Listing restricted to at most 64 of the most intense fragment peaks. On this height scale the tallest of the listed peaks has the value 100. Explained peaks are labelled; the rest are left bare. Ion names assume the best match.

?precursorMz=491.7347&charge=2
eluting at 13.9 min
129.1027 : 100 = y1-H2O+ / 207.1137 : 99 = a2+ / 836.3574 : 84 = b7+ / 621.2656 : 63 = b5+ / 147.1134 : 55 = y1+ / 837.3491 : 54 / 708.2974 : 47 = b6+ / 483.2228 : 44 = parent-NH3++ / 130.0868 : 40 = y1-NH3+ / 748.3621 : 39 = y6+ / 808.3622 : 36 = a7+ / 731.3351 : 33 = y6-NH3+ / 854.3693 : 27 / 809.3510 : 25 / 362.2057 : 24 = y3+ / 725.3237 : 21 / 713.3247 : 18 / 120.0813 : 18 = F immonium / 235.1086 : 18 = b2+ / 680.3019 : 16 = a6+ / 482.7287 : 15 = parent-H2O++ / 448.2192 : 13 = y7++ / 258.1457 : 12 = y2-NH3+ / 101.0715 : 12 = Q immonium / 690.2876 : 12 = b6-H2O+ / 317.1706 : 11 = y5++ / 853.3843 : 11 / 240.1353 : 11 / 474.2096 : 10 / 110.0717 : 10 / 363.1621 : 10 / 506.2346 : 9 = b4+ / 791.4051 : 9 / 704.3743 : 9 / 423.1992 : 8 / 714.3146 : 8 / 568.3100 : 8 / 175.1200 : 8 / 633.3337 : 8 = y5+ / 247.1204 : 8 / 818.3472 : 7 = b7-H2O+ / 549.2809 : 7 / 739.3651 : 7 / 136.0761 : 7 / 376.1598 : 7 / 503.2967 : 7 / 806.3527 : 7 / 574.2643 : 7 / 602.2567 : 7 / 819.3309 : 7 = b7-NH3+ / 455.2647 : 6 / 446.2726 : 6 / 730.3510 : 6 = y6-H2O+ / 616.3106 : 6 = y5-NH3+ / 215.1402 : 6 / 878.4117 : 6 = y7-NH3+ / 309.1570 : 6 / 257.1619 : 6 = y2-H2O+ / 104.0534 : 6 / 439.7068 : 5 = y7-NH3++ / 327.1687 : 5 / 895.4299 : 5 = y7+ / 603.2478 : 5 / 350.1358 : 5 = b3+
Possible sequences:
- SFDRDSQK	firm, 99%
Mods: none
Formula: C40H63N13O16
Theoretical neutral mass: 981.4516 Da
Error: +3.3 ppm
Intensity explained: 71%
Cleavages seen: 7 of 7
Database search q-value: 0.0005
Cleavage: one end was not made by the enzyme
Order not fixed by the main ion series: none

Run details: Species listed for the study: Nitratidesulfovibrio vulgaris str. Hildenborough and Methanococcus maripaludis S2. Recorded for this sample: material: whole cells; medium: CCMA medium, anaerobic, 37 °C; time: stationary phase. The peptides come from proteins digested with trypsin. How were the spectra acquired? On Orbitrap Exploris 480, using HCD.